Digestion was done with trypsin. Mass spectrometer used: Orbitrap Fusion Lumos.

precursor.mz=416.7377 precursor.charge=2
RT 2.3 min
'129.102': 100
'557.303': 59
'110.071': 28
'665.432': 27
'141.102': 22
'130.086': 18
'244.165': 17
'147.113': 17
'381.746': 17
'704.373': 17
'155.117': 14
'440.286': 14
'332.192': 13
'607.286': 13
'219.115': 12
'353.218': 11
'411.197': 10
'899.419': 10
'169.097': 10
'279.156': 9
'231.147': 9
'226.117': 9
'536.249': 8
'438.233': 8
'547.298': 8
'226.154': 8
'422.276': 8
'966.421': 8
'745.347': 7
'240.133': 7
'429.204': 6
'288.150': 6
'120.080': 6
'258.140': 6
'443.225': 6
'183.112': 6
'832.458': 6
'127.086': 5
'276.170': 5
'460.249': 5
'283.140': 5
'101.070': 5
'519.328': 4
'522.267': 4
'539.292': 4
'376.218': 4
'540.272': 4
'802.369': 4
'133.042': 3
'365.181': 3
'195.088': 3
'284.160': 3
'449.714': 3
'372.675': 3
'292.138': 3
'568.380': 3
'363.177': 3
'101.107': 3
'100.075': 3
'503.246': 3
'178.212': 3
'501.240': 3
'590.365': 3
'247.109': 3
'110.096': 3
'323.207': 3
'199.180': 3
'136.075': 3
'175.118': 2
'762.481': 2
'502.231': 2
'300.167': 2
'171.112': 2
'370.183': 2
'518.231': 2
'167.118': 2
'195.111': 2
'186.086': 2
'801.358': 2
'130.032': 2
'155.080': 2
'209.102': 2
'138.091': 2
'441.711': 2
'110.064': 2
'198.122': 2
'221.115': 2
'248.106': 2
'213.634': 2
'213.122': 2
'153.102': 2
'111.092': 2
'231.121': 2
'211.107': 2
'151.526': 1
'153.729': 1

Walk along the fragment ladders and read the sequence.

The precursor ion at m/z 416.7377 carries charge 2+, so its neutral mass is 831.461 Da.

y series | from C-terminus | start H2O + H+ (19.018):
y1 147.113: +128.095 = K
y3 332.192: +185.079 = a mass that would fit A + N, or G + Q
y4 460.249: +128.057 = Q
y5 557.303: +97.054 = P
y6 704.373: +147.070 = F
From the final y ion to the full peptide (MH+): 128.10 = K

From these steps alone: KFPQ<gap 185.079>K.

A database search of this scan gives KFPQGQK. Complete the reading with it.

185.079 Da is GQ, whose residues add up to 185.080.
The peptide's calculated mass is 831.460 Da.

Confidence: high, 98%
Assigned peaks:
m/z 129.102: y1-H2O
m/z 557.303: y5
m/z 130.086: y1-NH3
m/z 147.113: y1
m/z 704.373: y6
m/z 332.192: y3
m/z 411.197: PQGQ internal
m/z 279.156: y5++
m/z 120.080: imm(F)
m/z 443.225: y4-NH3
m/z 276.170: b2
m/z 460.249: y4
m/z 283.140: PQG internal
m/z 101.070: imm(Q)
m/z 540.272: y5-NH3
m/z 101.107: a1